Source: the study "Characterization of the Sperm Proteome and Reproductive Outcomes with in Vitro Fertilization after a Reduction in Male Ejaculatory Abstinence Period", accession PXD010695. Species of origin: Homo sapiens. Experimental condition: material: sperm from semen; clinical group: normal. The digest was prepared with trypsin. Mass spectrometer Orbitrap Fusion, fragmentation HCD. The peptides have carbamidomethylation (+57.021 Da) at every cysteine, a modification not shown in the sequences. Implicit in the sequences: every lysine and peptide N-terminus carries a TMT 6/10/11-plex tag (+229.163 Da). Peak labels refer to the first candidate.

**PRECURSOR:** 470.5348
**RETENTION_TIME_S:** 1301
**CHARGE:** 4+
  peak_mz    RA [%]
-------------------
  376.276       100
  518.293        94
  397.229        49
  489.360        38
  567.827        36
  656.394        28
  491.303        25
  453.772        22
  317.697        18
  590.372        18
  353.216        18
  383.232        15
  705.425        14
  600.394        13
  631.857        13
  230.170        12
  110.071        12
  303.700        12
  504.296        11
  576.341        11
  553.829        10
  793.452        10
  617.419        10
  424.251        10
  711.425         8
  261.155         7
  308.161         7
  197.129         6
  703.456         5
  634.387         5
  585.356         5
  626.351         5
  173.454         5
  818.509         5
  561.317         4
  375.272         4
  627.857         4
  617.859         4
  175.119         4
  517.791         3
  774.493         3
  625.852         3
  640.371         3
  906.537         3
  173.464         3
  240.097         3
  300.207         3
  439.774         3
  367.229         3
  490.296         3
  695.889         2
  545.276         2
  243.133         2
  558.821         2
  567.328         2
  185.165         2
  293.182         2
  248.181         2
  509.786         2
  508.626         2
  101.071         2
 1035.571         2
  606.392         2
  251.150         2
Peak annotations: 376.276: y1 +K, 489.360: y2 +L, 617.419: y3 +Q, 585.356: b3 +LNQ, 656.394: b4 +A, 793.452: b5 +H, 397.229: b5^2, 906.537: b6 +L, 453.772: b6^2, 1035.571: b7 +E, 518.293: b7^2, 567.827: b8^2 +V, 631.857: b9^2 +Q, 695.889: b10^2 +Q, 600.394: y3-NH3, 558.821: b8-H2O^2, 243.133: internal LE, 251.150: internal HL, 101.071: Q immonium, 110.071: H immonium, 230.170: whole tag
Rank 1: LNQAHLEVQQLK
Posterior probability: 99%
Mods: only the fixed ones
Monoisotopic mass: 1878.1093 Da
Precursor mass error: +0.4 ppm
Matched intensity: 62%
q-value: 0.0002
Protein: Outer dense fiber protein 2 (ODF2, Q5BJF6)
Location: 522-533
Species: Homo sapiens
Order not shown by the fragments: L1-Q3